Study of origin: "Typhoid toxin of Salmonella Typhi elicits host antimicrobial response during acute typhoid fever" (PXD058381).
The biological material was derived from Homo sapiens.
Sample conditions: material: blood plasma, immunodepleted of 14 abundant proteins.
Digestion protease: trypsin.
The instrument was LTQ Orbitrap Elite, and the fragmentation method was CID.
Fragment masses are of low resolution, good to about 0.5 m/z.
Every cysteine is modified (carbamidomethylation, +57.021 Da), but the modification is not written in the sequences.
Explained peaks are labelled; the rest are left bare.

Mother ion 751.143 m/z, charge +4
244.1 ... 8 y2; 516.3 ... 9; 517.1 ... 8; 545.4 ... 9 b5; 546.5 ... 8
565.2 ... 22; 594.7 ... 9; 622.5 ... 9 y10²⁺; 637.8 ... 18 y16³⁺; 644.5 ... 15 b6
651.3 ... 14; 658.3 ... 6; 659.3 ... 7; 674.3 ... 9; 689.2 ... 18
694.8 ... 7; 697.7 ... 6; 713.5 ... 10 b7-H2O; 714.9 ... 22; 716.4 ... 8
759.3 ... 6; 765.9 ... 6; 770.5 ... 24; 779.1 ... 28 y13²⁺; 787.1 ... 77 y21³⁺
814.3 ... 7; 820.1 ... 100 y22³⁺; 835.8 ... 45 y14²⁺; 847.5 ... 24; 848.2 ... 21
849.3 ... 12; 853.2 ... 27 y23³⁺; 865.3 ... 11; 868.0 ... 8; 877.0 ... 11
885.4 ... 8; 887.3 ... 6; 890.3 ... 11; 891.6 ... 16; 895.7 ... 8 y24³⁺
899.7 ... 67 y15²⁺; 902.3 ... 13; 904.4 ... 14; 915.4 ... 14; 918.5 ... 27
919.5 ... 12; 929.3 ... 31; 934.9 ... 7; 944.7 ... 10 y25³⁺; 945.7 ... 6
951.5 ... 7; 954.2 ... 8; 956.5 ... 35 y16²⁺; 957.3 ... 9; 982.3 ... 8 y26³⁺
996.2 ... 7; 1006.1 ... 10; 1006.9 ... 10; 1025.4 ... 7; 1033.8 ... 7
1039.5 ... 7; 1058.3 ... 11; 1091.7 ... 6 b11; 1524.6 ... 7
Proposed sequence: GLFQVVSGGM[Oxidation]VLQLQQGDQVWVEKDPK, probability 99%
Chemical formula: C134H213N35O41S | Theoretical neutral mass: 3000.5379 Da | Cleavages seen: 12 of 26 | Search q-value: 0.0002 | Protein match: Complement C1q subcomponent subunit A (C1QA, P02745) | Neutral mass: 3000.543 Da